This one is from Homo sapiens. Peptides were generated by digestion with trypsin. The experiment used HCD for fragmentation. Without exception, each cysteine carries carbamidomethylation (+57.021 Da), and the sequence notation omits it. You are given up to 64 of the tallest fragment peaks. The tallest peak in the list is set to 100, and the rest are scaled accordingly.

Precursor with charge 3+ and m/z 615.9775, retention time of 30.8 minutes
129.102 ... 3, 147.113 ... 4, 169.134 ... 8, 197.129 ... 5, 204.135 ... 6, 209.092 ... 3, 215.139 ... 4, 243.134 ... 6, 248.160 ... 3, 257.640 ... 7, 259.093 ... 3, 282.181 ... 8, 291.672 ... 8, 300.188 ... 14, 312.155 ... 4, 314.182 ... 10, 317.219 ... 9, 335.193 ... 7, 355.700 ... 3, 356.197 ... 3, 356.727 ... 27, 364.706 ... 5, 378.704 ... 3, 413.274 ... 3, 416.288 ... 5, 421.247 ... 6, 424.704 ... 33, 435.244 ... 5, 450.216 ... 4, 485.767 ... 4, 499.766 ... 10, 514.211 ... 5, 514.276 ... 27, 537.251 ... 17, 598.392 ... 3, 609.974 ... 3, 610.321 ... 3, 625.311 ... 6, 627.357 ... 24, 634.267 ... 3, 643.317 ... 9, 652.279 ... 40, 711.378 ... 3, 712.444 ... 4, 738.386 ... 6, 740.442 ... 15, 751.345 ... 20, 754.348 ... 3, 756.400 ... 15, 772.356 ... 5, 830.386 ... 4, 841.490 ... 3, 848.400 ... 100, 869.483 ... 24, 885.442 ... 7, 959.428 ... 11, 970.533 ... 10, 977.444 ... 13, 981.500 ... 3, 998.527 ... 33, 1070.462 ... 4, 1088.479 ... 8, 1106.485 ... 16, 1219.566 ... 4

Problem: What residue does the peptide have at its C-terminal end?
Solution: K, lysine.

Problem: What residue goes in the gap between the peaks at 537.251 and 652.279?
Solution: The gap amounts to 115.028; the matching residue is aspartate (D) at residue mass 115.027.

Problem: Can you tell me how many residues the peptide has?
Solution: Number of residues: 16.

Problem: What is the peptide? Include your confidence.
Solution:
1. RKNDILEEPVDSDSTK (confidence 99%)

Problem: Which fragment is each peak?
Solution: 129.10 -> y1-H2O, 147.11 -> y1, 169.13 -> internal PV-CO, 197.13 -> internal PV, 215.14 -> internal LE-CO, 243.13 -> internal LE, 248.16 -> y2, 257.64 -> b4(2+), 259.09 -> internal EE, 312.16 -> internal PVD, 314.18 -> b5(2+), 335.19 -> y3, 424.70 -> y8(2+), 435.24 -> b7(2+), 450.22 -> y4, 499.77 -> b8(2+), 514.21 -> internal PVDSD, 514.28 -> b4, 537.25 -> y5, 609.97 -> p-H2O(3+), 627.36 -> b5, 634.27 -> y6-H2O, 652.28 -> y6, 712.44 -> a6, 740.44 -> b6, 751.35 -> y7, 772.36 -> y14-H2O(2+), 830.39 -> y8-H2O, 841.49 -> a7, 848.40 -> y8, 869.48 -> b7, 959.43 -> y9-H2O, 970.53 -> a8, 977.44 -> y9, 981.50 -> b8-NH3, 998.53 -> b8, 1088.48 -> y10-H2O, 1106.49 -> y10, 1219.57 -> y11

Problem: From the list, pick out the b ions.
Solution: b4, b5, b6, b7 and b8.

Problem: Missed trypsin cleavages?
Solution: It contains 2, located after R1 and K2.

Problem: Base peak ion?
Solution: m/z 848.400 = y8; the last 8 residues (PVDSDSTK), charge 1+.